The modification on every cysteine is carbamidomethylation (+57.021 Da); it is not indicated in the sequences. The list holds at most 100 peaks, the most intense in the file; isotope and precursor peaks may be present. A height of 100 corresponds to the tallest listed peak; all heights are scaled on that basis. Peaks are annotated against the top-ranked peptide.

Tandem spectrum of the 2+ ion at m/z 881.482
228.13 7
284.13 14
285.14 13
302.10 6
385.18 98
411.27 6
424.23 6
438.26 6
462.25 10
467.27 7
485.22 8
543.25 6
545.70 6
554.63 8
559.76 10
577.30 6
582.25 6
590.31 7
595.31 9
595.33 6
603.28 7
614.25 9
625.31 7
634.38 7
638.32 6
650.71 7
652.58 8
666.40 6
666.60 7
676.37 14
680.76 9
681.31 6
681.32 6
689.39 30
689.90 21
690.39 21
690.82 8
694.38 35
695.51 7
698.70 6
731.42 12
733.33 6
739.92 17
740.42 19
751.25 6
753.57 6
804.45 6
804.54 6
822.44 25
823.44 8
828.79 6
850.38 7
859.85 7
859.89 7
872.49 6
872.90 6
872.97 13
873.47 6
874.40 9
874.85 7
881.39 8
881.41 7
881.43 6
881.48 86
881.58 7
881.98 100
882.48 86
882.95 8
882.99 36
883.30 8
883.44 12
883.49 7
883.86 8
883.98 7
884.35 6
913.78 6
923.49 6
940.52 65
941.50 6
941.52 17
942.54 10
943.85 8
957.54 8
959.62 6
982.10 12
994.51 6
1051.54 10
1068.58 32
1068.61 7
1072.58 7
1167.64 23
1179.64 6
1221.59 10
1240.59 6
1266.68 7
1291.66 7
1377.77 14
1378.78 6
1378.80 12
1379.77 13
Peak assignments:
| m/z | ion |
|---|---|
| 940.52 | y8 |
| 1068.58 | y9 |
| 1167.64 | y10 |
| 1377.77 | y12 |
| 689.39 | y12^2 |
| 739.92 | y13^2 |
| 284.13 | b2 |
| 385.18 | b3 |
| 595.33 | b5 |
| 694.38 | b6 |
| 822.44 | b7 |
| 1291.66 | b11 |
| 923.49 | y8-NH3 |
| 462.25 | y8-NH3^2 |
| 1051.54 | y9-NH3 |
| 731.42 | y13-NH3^2 |
| 577.30 | b5-H2O |
| 676.37 | b6-H2O |
| 872.49 | precursor-H2O^2 |
| 872.97 | precursor-NH3^2 |
| 881.48 | precursor^2 |
| 228.13 | internal VQ |
| 438.26 | internal PLVQ |
| 485.22 | internal QPVC |
| 634.38 | internal PLVQPV |
| 689.90 | y12^2 isotope |
| 740.42 | y13^2 isotope |
| 823.44 | b7 isotope |
| 873.47 | precursor-NH3^2 isotope |
| 881.98 | precursor^2 isotope |
| 882.48 | precursor^2 2nd isotope |
| 882.99 | precursor^2 3rd isotope |
| 941.52 | y8 isotope |
| 1378.78 | y12 isotope |
Call: PWTPLVQPVCLPNIK (likely)

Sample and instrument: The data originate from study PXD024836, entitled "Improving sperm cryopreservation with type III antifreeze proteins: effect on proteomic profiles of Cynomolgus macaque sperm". Conditions of this sample: organism: Macaca fascicularis; material: sperm. The protein sample was treated with trypsin for digestion. Instrument | timsTOF Pro.